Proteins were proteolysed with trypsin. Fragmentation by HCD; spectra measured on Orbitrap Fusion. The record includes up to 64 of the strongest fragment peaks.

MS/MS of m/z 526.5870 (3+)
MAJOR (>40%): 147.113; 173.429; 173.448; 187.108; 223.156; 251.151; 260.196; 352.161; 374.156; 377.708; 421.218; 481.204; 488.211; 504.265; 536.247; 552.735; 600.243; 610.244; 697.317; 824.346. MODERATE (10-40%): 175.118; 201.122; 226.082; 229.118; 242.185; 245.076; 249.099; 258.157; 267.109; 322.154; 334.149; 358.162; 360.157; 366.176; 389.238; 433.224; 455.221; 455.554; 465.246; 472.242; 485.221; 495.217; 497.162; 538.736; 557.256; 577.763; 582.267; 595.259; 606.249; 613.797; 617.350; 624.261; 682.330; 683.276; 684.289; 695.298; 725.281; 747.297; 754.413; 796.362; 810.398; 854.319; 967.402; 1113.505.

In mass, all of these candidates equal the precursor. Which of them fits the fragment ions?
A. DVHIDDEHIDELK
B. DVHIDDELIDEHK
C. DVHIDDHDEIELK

Best fit: A
Count the b and y ions that match: 17 for A, 11 for B and 11 for C.

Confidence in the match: confident, 99%
Ion assignments:
m/z 147.113: y1
m/z 187.108: a2
m/z 242.185: y2-H2O
m/z 260.196: y2
m/z 334.149: b3-H2O
m/z 352.161: b3
m/z 358.162: IDE internal
m/z 366.176: HID internal
m/z 377.708: y6 2+
m/z 389.238: y3
m/z 433.224: y7-H2O 2+
m/z 455.221: y11 3+
m/z 455.554: y11 3+ isotope
m/z 465.246: b4
m/z 481.204: b8 2+
m/z 495.217: DEHI internal
m/z 497.162: DDEH internal
m/z 504.265: y4
m/z 557.256: y9 2+
m/z 595.259: b10 2+
m/z 613.797: y10 2+
m/z 617.350: y5
m/z 682.330: y11 2+
m/z 695.298: b6
m/z 754.413: y6
m/z 824.346: b7
m/z 1113.505: y9